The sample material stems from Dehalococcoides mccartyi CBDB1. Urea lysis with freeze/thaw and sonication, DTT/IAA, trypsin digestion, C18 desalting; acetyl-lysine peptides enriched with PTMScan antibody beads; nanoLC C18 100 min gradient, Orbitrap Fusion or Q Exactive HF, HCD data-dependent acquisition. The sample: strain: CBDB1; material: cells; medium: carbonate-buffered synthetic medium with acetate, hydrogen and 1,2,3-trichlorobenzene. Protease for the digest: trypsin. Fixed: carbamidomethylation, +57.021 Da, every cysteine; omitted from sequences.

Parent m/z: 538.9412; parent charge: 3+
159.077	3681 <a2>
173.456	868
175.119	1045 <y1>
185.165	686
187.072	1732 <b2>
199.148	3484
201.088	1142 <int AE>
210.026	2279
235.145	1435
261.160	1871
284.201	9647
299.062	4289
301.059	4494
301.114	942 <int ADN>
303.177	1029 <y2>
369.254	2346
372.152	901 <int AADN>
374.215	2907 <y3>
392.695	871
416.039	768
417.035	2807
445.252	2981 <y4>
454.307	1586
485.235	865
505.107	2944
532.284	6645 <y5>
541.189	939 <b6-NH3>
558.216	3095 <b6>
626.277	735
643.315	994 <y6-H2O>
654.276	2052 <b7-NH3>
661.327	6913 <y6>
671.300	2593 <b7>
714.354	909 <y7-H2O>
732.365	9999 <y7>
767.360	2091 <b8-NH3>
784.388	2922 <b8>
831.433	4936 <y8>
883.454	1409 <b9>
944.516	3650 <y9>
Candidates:
1) DAADNAILVAESAAQR, 99%
Modified residues: none; Calculated mass: 1613.8009 Da; Mass error: +0.5 ppm; Explained intensity: 61%; From protein: Methyl-accepting transducer domain-containing protein (cbdbA727, A0A916NZ72); Residues: 154-169; Taxon: Dehalococcoides mccartyi; Precursor neutral mass: 1613.802 Da